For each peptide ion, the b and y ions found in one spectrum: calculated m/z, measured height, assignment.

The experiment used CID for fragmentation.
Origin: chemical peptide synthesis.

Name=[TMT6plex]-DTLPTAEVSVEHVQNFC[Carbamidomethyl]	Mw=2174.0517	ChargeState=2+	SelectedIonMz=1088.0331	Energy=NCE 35
[326.117, 200] "y(2)"
[345.197, 1100] "b(1)"
[440.160, 200] "y(3)"
[446.245, 1400] "b(2)"
[516.732, 200] "y(8)^2+"
[559.329, 3999] "b(3)"
[560.248, 1200] "y(9)^2+"
[568.218, 700] "y(4)"
[609.782, 200] "y(10)^2+"
[656.382, 200] "b(4)"
[667.287, 400] "y(5)"
[754.893, 2600] "b(12)^2+"
[757.429, 1000] "b(5)"
[804.346, 4500] "y(6)"
[828.466, 1600] "b(6)"
[868.457, 2500] "b(14)^2+"
[915.938, 1200] "y(16)^2+"
[925.478, 7402] "b(15)^2+"
[933.388, 1700] "y(7)"
[957.509, 4199] "b(7)"
[999.013, 3301] "b(16)^2+"
[1032.457, 600] "y(8)"
[1056.578, 10000] "b(8)"
[1119.489, 1600] "y(9)"
[1143.609, 1899] "b(9)"
[1218.557, 800] "y(10)"
[1242.678, 2200] "b(10)"
[1347.600, 500] "y(11)"
[1371.720, 5698] "b(11)"
[1418.637, 300] "y(12)"
[1508.779, 1899] "b(12)"
[1607.848, 1700] "b(13)"
[1616.737, 2000] "y(14)"
[1729.821, 200] "y(15)"
[1830.869, 300] "y(16)"
$$$$

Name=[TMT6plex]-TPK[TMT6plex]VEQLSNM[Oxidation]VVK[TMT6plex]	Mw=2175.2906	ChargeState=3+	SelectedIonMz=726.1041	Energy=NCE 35
[287.710, 213] "y(3)^2+"
[331.218, 3191] "b(1)"
[361.228, 213] "y(4)^2+"
[376.276, 7021] "y(1)"
[393.268, 851] "b(3)^2+"
[442.802, 1915] "b(4)^2+"
[475.344, 8511] "y(2)"
[507.323, 5317] "b(5)^2+"
[571.353, 9360] "b(6)^2+"
[574.413, 5317] "y(3)"
[582.336, 213] "y(8)^2+"
[627.895, 8936] "b(7)^2+"
[646.858, 425] "y(9)^2+"
[671.411, 7236] "b(8)^2+"
[696.392, 851] "y(10)^2+"
[728.432, 3618] "b(9)^2+"
[785.529, 425] "b(3)"
[801.950, 7661] "b(10)^2+"
[835.491, 1702] "y(5)"
[851.484, 7236] "b(11)^2+"
[884.597, 425] "b(4)"
[901.018, 3403] "b(12)^2+"
[922.523, 3191] "y(6)"
[923.547, 10000] "y(12)^2+"
[1013.640, 1277] "b(5)"
[1035.607, 851] "y(7)"
[1141.698, 638] "b(6)"
[1163.666, 851] "y(8)"
[1254.782, 638] "b(7)"
[1292.708, 638] "y(9)"
[1455.857, 213] "b(9)"
$$$$

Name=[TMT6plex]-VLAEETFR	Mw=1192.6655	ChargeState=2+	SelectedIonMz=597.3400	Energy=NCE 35
[175.119, 707] "y(1)"
[322.187, 606] "y(2)"
[329.239, 5049] "b(1)"
[341.164, 202] "y(5)^2+"
[423.235, 7373] "y(3)"
[433.224, 505] "y(7)^2+"
[442.323, 3838] "b(2)"
[513.360, 3232] "b(3)"
[552.278, 6870] "y(4)"
[642.402, 8384] "b(4)"
[681.320, 1313] "y(5)"
[752.357, 3738] "y(6)"
[771.445, 9897] "b(5)"
[865.441, 10000] "y(7)"
[872.493, 5654] "b(6)"
[1019.561, 1616] "b(7)"
$$$$

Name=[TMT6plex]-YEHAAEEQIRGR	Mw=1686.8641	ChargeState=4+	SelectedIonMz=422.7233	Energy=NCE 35
[232.140, 100] "y(2)"
[315.196, 700] "y(5)^2+"
[330.171, 6899] "b(3)^2+"
[343.853, 100] "y(9)^3+"
[365.690, 1899] "b(4)^2+"
[379.717, 1200] "y(6)^2+"
[389.539, 1200] "y(10)^3+"
[393.234, 200] "b(1)"
[401.208, 800] "b(5)^2+"
[444.238, 1600] "y(7)^2+"
[465.730, 300] "b(6)^2+"
[479.757, 8799] "y(8)^2+"
[505.258, 200] "b(11)^3+"
[515.275, 10000] "y(9)^2+"
[522.276, 3000] "b(2)"
[530.251, 300] "b(7)^2+"
[583.805, 200] "y(10)^2+"
[594.280, 100] "b(8)^2+"
[659.335, 500] "b(3)"
$$$$

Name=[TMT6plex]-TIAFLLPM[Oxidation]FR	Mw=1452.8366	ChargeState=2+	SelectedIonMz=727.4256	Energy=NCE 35
[322.187, 500] "y(2)"
[331.218, 2600] "b(1)"
[444.302, 3601] "b(2)"
[469.223, 200] "y(3)"
[515.339, 3999] "b(3)"
[562.320, 100] "y(9)^2+"
[566.276, 3701] "y(4)"
[662.407, 3899] "b(4)"
[679.360, 2300] "y(5)"
[775.492, 5801] "b(5)"
[792.444, 2400] "y(6)"
[888.576, 10000] "b(6)"
[939.512, 3201] "y(7)"
[985.628, 100] "b(7)"
[1010.549, 4299] "y(8)"
[1123.633, 2400] "y(9)"
[1132.664, 400] "b(8)"
[1279.732, 600] "b(9)"
$$$$

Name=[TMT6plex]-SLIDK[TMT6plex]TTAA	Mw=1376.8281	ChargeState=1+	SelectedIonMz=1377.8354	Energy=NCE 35
[430.286, 400] "b(2)"
[543.370, 700] "b(3)"
[658.397, 4800] "b(4)"
[720.445, 6899] "y(5)"
[835.472, 1801] "y(6)"
[948.556, 1000] "y(7)"
[1015.655, 4800] "b(5)"
[1061.640, 1300] "y(8)"
[1116.703, 4500] "b(6)"
[1217.751, 3899] "b(7)"
[1288.788, 10000] "b(8)"
$$$$

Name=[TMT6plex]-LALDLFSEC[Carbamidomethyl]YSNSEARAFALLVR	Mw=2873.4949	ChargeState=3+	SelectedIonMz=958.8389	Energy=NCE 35
[343.254, 1600] "b(1)"
[387.271, 400] "y(3)"
[414.291, 1400] "b(2)"
[473.303, 600] "y(8)^2+"
[500.355, 500] "y(4)"
[508.822, 1400] "y(9)^2+"
[527.375, 900] "b(3)"
[571.393, 800] "y(5)"
[573.343, 300] "y(10)^2+"
[616.859, 500] "y(11)^2+"
[642.402, 5498] "b(4)"
[673.881, 400] "y(12)^2+"
[717.397, 900] "y(13)^2+"
[718.461, 1100] "y(6)"
[755.486, 2100] "b(5)"
[789.498, 900] "y(7)"
[798.928, 800] "y(14)^2+"
[878.944, 700] "y(15)^2+"
[902.555, 2400] "b(6)"
[943.465, 2200] "y(16)^2+"
[945.599, 1700] "y(8)"
[986.981, 700] "y(17)^2+"
[989.587, 1200] "b(7)"
[1016.636, 400] "y(9)"
[1060.515, 1801] "y(18)^2+"
[1079.028, 1000] "b(17)^2+"
[1117.057, 8799] "y(19)^2+"
[1118.630, 10000] "b(8)"
[1152.562, 1700] "b(18)^2+"
[1188.081, 500] "b(19)^2+"
[1231.113, 700] "y(21)^2+"
[1232.711, 2100] "y(11)"
[1278.660, 500] "b(9)"
[1346.754, 400] "y(12)"
[1350.699, 2800] "b(22)^2+"
[1441.724, 300] "b(10)"
[1528.755, 200] "b(11)"
[1596.849, 200] "y(14)"
[1642.798, 200] "b(12)"
[1858.873, 200] "b(14)"
$$$$

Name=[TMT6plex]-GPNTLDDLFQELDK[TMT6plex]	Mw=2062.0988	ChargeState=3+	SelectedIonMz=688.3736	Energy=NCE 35
[287.192, 204] "b(1)"
[376.276, 5102] "y(1)"
[431.248, 817] "y(5)^2+"
[491.303, 10000] "y(2)"
[498.287, 408] "b(3)"
[504.782, 817] "y(6)^2+"
[561.324, 204] "y(7)^2+"
[599.335, 817] "b(4)"
[604.387, 5306] "y(3)"
[618.837, 408] "y(8)^2+"
[676.351, 2245] "y(9)^2+"
[712.419, 1020] "b(5)"
[732.893, 204] "y(10)^2+"
[733.429, 3062] "y(4)"
[827.446, 817] "b(6)"
[861.488, 1633] "y(5)"
[942.473, 1429] "b(7)"
[1008.556, 408] "y(6)"
[1055.557, 3876] "b(8)"
[1202.625, 2653] "b(9)"
[1330.684, 204] "b(10)"
$$$$

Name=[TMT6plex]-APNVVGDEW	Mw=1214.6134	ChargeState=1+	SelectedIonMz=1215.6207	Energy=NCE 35
[512.303, 800] "b(3)"
[605.257, 400] "y(5)"
[611.371, 2500] "b(4)"
[704.325, 200] "y(6)"
[710.440, 3301] "b(5)"
[767.461, 800] "b(6)"
[882.488, 10000] "b(7)"
[915.421, 3501] "y(8)"
[1011.531, 3899] "b(8)"
$$$$